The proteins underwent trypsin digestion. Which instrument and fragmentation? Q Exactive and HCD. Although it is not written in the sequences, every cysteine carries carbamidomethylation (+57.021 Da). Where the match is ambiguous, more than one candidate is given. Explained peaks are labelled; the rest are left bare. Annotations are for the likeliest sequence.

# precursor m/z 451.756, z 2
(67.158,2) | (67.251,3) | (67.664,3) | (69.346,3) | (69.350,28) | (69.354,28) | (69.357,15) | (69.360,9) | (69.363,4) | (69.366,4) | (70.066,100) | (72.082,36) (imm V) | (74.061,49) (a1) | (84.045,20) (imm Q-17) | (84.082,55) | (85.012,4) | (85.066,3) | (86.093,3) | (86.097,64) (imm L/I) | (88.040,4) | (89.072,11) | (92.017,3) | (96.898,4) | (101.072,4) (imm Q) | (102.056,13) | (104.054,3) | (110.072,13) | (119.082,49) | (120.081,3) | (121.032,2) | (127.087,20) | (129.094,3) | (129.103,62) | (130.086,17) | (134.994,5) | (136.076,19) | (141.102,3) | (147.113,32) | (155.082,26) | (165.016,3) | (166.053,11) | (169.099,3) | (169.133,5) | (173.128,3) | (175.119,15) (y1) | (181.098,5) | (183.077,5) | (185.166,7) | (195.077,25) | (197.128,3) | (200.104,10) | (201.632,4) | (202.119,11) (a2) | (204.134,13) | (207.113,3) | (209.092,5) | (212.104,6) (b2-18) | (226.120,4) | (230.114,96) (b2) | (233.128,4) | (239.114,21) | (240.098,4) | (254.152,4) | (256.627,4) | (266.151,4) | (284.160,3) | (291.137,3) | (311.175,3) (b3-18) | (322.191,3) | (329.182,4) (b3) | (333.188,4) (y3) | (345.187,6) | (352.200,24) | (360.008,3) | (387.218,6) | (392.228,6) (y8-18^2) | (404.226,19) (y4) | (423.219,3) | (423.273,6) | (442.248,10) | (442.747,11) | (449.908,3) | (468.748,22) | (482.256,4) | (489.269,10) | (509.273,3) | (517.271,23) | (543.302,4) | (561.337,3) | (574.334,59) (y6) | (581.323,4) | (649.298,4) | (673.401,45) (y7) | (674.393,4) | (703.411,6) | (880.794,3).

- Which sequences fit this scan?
  TQVGLATGR 98%

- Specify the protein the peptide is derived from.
  DDB1- and CUL4-associated factor 11 (Dcaf11, Q91VU6), residues 111 to 119.

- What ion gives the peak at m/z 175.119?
  The ion observed at m/z 175.119 is y1. It represents the last residue (R), charge 1+.

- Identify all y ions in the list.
  y1, y3, y4, y6 and y7.

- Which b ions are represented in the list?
  b2 and b3.